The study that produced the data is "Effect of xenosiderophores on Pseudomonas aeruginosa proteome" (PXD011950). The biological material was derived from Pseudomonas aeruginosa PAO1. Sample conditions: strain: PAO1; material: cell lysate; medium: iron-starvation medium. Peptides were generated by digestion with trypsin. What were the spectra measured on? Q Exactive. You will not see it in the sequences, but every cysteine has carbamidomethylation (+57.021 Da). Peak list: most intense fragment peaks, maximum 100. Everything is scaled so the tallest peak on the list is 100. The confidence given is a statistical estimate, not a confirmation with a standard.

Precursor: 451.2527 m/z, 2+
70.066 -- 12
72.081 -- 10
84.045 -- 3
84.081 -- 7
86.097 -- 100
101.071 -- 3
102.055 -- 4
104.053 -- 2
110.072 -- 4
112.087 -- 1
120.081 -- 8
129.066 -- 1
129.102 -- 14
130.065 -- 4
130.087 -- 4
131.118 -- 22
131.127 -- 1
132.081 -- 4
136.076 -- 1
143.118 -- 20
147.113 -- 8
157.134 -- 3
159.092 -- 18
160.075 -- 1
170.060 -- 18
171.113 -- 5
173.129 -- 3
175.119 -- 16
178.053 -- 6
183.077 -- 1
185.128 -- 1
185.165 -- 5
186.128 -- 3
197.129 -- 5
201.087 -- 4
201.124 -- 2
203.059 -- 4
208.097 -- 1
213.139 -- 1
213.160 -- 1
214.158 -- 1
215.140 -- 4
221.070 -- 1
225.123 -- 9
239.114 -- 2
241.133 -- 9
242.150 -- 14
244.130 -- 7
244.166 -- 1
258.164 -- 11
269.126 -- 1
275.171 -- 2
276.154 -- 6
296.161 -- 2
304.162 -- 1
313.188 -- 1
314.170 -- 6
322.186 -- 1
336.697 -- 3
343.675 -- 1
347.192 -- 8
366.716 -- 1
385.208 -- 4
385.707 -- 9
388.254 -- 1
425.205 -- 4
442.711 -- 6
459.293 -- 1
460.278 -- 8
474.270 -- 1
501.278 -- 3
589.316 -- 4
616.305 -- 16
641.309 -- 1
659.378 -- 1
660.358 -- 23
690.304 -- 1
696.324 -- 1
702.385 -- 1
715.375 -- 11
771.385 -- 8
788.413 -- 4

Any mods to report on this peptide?
No, nothing to report.

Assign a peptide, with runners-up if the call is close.
LQAELAEK
Est. probability: 99%

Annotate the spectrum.
immonium E-18 84.045
immonium K-17 84.081
immonium L/I 86.097
immonium Q 101.071
immonium E 102.055
y(1)-18 129.102
y(1)-17 130.087
y(1) 147.113
a(2) 214.158
b(2)-17 225.123
b(2) 242.150
y(2) 276.154
b(3)-17 296.161
b(3) 313.188
int AEL 314.170
y(3) 347.192
int AELA 385.208
y(7)-18^2+ 385.707
b(4)-17 425.205
y(4) 460.278
y(5) 589.316
y(6) 660.358
y(7)-17 771.385
y(7) 788.413